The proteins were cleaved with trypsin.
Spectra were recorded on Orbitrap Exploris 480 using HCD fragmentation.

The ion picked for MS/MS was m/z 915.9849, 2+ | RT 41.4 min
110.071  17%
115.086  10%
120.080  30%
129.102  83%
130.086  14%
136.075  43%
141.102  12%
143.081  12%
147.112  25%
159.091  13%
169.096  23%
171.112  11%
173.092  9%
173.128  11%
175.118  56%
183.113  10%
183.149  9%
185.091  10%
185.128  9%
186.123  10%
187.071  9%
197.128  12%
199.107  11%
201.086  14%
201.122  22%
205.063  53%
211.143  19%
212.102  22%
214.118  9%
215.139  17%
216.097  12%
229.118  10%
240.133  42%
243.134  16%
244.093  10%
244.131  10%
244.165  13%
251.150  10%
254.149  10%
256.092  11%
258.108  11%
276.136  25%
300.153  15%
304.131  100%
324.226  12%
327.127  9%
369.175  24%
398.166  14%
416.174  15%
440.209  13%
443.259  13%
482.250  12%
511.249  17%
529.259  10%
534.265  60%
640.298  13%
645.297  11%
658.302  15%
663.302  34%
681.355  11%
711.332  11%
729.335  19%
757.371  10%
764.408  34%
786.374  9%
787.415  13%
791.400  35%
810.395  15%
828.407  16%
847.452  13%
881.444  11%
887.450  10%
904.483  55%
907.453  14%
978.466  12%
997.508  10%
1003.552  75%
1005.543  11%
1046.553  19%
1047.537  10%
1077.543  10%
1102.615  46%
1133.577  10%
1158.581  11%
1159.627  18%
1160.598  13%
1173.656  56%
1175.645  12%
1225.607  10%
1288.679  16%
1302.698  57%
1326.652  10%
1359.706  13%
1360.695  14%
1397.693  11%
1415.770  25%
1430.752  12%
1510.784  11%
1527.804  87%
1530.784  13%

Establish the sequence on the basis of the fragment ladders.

A precursor at m/z 915.9849 with charge 2+ means a neutral mass of 1829.955 Da.

y ladder from the C-terminus, baseline water + proton = 19.018:
y1 175.118: +156.100 = R
y 534.265: +359.147 = a stretch of undetermined residues
y 663.302: +129.037 = E
y 791.400: +128.098 = K
y 904.483: +113.083 = L/I
y 1003.552: +99.069 = V
y 1102.615: +99.063 = V
y 1173.656: +71.041 = A
y 1302.698: +129.042 = E
y 1415.770: +113.072 = L/I
Gap from the last y ion to MH+: 415.19 = a stretch of undetermined residues

We read the b series from the N-terminus, starting from a proton (1.007):
b2 143.081: +142.074 = a gap consistent with A + A
b3 258.108: +115.027 = D
b5 416.174: +158.066 = a gap consistent with A + S, or G + T
b6 529.259: +113.085 = L/I
b7 658.302: +129.043 = E
b8 729.335: +71.033 = A
b9 828.407: +99.072 = V

That gives [142.074]D[158.066]LEAVVLKE[359.147]R; these steps do not settle the rest. L is written for L/I.

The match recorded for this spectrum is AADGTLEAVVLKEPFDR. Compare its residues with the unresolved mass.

AA accounts for the 142.074 gap (calc. 142.074).
GT accounts for the 158.066 gap (calc. 158.069).
PFD accounts for the 359.147 gap (calc. 359.148).
The peptide's calculated mass is 1829.952 Da.

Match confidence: almost certain, 99%
Matched peaks:
- 175.118: y(1) +R
- 534.265: y(4) +PFD
- 663.302: y(5) +E
- 791.400: y(6) +K
- 904.483: y(7) +L
- 1003.552: y(8) +V
- 1102.615: y(9) +V
- 1173.656: y(10) +A
- 1302.698: y(11) +E
- 1415.770: y(12) +L
- 143.081: b(2) +AA
- 258.108: b(3) +D
- 416.174: b(5) +GT
- 529.259: b(6) +L
- 658.302: b(7) +E
- 729.335: b(8) +A
- 828.407: b(9) +V
- 645.297: y(5)-H2O
- 887.450: y(7)-NH3
- 398.166: b(5)-H2O
- 511.249: b(6)-H2O
- 640.298: b(7)-H2O
- 711.332: b(8)-H2O
- 810.395: b(9)-H2O
- 115.086: a(2)
- 907.453: parent-NH3^2+
- 244.093: internal ADG
- 300.153: internal EAV
- 120.080: Imm-F